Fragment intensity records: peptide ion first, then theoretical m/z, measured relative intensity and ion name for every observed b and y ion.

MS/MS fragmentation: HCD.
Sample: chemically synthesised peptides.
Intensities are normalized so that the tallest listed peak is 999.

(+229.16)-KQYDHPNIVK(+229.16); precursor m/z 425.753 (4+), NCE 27
243.666 [20] b2++
371.528 [30] b7+++
376.276 [999] y1
400.266 [50] y5++
442.245 [40] b9+++
451.240 [90] b5++
468.795 [60] y6++
475.344 [260] y2
486.324 [80] b2
499.766 [20] b6++
526.309 [60] y7++
556.788 [599] b7++
588.428 [30] y3
607.840 [260] y8++
613.330 [370] b8++
702.471 [30] y4
764.414 [20] b4
799.524 [90] y5
901.473 [20] b5

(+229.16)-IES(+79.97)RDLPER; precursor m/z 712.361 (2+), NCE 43
175.119 [999] y1
304.162 [40] y2
343.254 [340] b1
401.214 [290] y3
472.297 [350] b2
514.298 [919] y4
629.325 [120] y5

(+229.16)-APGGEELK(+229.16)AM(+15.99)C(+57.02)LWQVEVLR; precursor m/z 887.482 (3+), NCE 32
175.119 [300] y1
301.207 [999] b1
387.271 [200] y3
620.869 [200] b8++
656.387 [200] b9++
770.388 [100] b6
1180.619 [200] y18++

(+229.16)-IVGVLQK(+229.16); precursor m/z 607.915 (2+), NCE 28
343.254 [999] b1
376.276 [290] y1
436.792 [20] y6++
442.323 [460] b2
499.344 [140] b3
504.334 [240] y2
598.413 [160] b4
617.418 [190] y3
711.497 [70] b5
716.487 [40] y4
773.508 [200] y5
839.555 [50] b6
872.577 [270] y6

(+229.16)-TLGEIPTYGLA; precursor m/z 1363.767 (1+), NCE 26
331.218 [20] b1
444.302 [50] b2
501.323 [30] b3
621.324 [140] y6
630.366 [320] b4
734.408 [30] y7
743.450 [999] b5
840.503 [20] b6
920.472 [10] y9
941.551 [120] b7
1033.556 [20] y10
1104.614 [220] b8
1161.635 [100] b9
1274.719 [220] b10

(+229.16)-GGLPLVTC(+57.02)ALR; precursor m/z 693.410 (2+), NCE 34
175.119 [649] y1
287.192 [190] b1
288.203 [60] y2
344.213 [330] b2
359.240 [60] y3
457.297 [999] b3
465.266 [20] y8++
519.271 [50] y4
550.318 [20] y10++
554.350 [40] b4
620.318 [90] y5
667.434 [380] b5
719.387 [80] y6
766.502 [270] b6
832.471 [30] y7
867.550 [100] b7
929.524 [569] y8
1027.581 [60] b8
1042.608 [30] y9
1098.618 [100] b9
1099.629 [100] y10
1211.702 [80] b10

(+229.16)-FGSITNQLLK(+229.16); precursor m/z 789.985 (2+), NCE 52
376.276 [360] y1
377.239 [450] b1
434.260 [589] b2
489.360 [150] y2
521.292 [999] b3
602.444 [40] y3
634.376 [260] b4
735.424 [150] b5
849.467 [160] b6
977.525 [40] b7

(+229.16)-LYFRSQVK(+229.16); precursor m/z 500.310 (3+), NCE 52
343.254 [999] b1
376.276 [539] y1
405.247 [40] b4++
475.344 [220] y2
506.318 [539] b2
603.403 [30] y3
653.386 [100] b3
690.435 [80] y4
896.519 [30] b5

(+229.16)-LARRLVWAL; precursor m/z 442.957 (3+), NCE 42
132.102 [999] y1
203.139 [220] y2
285.700 [102] b3++
343.254 [390] b1
363.750 [491] b4++
414.291 [220] b2
420.292 [288] b5++
469.827 [525] b6++
492.809 [68] y8++
562.866 [254] b7++
570.393 [135] b3

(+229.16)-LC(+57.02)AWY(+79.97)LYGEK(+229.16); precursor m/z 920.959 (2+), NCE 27
343.254 [939] b1
376.276 [999] y1
503.285 [529] b2
505.318 [170] y2
562.340 [629] y3
574.322 [559] b3
725.403 [420] y4
749.836 [100] y9++
760.401 [340] b4
838.487 [310] y5
1003.431 [280] b5
1081.517 [200] y6
1116.515 [170] b6
1267.596 [220] y7
1279.578 [160] b7
1336.600 [60] b8
1338.633 [200] y8
1465.642 [130] b9
1498.664 [150] y9